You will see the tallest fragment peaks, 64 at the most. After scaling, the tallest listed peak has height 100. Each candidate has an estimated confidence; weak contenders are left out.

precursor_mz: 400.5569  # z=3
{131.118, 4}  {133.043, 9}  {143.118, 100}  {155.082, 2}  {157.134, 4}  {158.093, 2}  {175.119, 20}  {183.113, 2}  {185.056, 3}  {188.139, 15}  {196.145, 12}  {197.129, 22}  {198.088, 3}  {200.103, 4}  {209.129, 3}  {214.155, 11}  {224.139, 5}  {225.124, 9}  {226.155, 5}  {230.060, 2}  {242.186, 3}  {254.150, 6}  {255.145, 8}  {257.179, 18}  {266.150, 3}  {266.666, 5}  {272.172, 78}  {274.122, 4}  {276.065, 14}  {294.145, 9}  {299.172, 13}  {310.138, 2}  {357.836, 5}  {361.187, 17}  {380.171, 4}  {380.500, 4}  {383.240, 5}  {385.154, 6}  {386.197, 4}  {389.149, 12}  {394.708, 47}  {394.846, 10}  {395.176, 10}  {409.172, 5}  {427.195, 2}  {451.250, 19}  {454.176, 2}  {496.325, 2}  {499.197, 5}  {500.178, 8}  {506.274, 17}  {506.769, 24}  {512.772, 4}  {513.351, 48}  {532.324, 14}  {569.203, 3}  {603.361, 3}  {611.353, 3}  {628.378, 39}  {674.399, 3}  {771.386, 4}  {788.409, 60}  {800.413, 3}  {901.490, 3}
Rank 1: [+57.0215]-LQIC[+57.0215]DIKPR [fair]
Neutral mass: 1198.649 Da
Peak identities:
  175.119 y1
  272.172 y2
  513.351 y4
  257.179 y4++
  628.378 y5
  788.409 y6
  394.708 y6++
  901.490 y7
  451.250 y7++
  299.172 b2
  158.093 y1-NH3
  255.145 y2-NH3
  383.240 y3-NH3
  496.325 y4-NH3
  611.353 y5-NH3
  771.386 y6-NH3
  386.197 y6-NH3++
  506.274 y8-H2O++
  506.769 y8-NH3++
  143.118 a1
  226.155 int KP
  242.186 int IK
  274.122 int IC[+57.0215]
  276.065 int C[+57.0215]D
  389.149 int IC[+57.0215]D
  133.043 imm. C(cam)

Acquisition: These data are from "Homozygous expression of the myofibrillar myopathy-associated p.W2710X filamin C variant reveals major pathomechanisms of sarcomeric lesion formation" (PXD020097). The sample was prepared from Mus musculus. Recorded for this sample: material: soleus muscle fiber sarcoplasm, laser-microdissected; extract: tryptic digest. Enzyme: trypsin. Spectra from Q Exactive.